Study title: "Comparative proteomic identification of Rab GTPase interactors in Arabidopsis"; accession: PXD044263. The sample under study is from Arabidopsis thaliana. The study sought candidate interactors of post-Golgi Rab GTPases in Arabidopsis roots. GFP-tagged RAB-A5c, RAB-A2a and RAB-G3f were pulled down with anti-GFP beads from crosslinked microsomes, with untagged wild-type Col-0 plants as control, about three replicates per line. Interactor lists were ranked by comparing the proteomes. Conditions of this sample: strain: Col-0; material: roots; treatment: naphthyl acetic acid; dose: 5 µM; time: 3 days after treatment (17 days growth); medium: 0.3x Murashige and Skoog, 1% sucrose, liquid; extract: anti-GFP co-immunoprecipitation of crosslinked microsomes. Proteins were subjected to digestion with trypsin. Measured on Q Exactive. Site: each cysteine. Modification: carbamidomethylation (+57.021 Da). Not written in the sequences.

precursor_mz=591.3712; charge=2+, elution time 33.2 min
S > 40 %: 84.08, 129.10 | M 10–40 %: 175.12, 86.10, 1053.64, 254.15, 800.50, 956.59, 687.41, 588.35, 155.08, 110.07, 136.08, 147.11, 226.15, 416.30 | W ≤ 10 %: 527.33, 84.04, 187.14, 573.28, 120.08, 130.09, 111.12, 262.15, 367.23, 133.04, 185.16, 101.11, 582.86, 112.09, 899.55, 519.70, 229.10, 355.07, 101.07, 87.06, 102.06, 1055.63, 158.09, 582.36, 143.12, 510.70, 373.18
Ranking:
1) KPGVLVGDLKR, probability 99%
Formula: C53H96N16O14 | Bonds covered: 8 of 10 | Neutral mass: 1180.728 Da
Peak annotations:
84.08	imm. K-NH3
86.10	imm. L/I
101.11	a1
112.09	imm. R-NH3
155.08	PG internal
158.09	y1-NH3
175.12	y1
226.15	b2
254.15	PGV internal
367.23	PGVL internal
416.30	y3
527.33	y10^2
582.36	precursor-H2O^2
582.86	precursor-NH3^2
588.35	y5
687.41	y6
800.50	y7
899.55	y8
956.59	y9
1053.64	y10